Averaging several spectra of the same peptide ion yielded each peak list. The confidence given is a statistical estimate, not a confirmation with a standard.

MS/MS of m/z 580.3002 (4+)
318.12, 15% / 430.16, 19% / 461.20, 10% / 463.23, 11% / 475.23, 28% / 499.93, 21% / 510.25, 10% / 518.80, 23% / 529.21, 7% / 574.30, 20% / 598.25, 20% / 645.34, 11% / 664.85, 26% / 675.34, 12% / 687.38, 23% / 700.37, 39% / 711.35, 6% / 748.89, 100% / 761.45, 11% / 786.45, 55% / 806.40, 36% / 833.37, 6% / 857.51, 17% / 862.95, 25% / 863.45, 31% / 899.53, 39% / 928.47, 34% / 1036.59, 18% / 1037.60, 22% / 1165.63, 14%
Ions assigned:
* 475.23 = y3+
* 574.30 = y4+
* 687.38 = y5+
* 786.45 = y6+
* 899.53 = y7+
* 1036.59 = y8+
* 518.80 = y8++
* 1165.63 = y9+
* 664.85 = y10++
* 700.37 = y11++
* 748.89 = y12++
* 806.40 = y13++
* 862.95 = y14++
* 928.47 = y15++
* 318.12 = internal WM
* 430.16 = internal YEH
* 461.20 = internal PAYE
* 598.25 = internal PAYEH
* 863.45 = y14++ M+1
* 1037.60 = y8+ M+1
Call: IYWMLDPAYEHIVLVHYR
Reliability: near certain, 99%
Calculated mass: 2317.1718 Da
Explained intensity: 84%
Backbone bonds with an ion: 13 of 17
Residues whose order the peaks leave open: I1-W3, H16-R18

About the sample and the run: Source organism: Zea mays. Fragmentation was carried out by CID.